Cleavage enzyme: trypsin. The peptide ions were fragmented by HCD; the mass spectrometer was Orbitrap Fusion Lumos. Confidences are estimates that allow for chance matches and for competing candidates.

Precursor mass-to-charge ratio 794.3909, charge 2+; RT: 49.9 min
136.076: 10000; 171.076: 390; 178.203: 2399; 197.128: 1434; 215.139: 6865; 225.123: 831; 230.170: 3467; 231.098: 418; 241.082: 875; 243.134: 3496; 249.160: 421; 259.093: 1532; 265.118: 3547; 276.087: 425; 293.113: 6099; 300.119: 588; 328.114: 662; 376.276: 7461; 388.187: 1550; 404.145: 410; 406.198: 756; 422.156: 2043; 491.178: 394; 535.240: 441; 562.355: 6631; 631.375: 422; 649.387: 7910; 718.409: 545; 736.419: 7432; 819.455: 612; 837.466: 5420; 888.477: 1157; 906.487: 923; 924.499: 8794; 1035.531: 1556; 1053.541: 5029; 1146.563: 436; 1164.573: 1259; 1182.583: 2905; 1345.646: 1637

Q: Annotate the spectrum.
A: 376.28 -> y1; 562.36 -> y2; 649.39 -> y3; 736.42 -> y4; 837.47 -> y5; 924.50 -> y6; 1053.54 -> y7; 1182.58 -> y8; 1345.65 -> y9; 243.13 -> b2; 406.20 -> b3; 535.24 -> b4; 631.38 -> y3-H2O; 718.41 -> y4-H2O; 819.46 -> y5-H2O; 906.49 -> y6-H2O; 1035.53 -> y7-H2O; 1164.57 -> y8-H2O; 225.12 -> b2-H2O; 388.19 -> b3-H2O; 215.14 -> a2; 231.10 -> internal EE-CO; 241.08 -> internal EE-H2O; 259.09 -> internal EE; 265.12 -> internal YE-CO; 293.11 -> internal YE; 404.15 -> internal YEE-H2O; 422.16 -> internal YEE; 136.08 -> imm(Y); 230.17 -> intact tag

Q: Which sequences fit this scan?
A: EIYEESTSSWK[TMT6plex]
Chance of being right: 99%
Also possible: none in contention

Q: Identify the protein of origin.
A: Molybdopterin synthase catalytic subunit (Mocs2, Q9Z223), residues 168 to 178.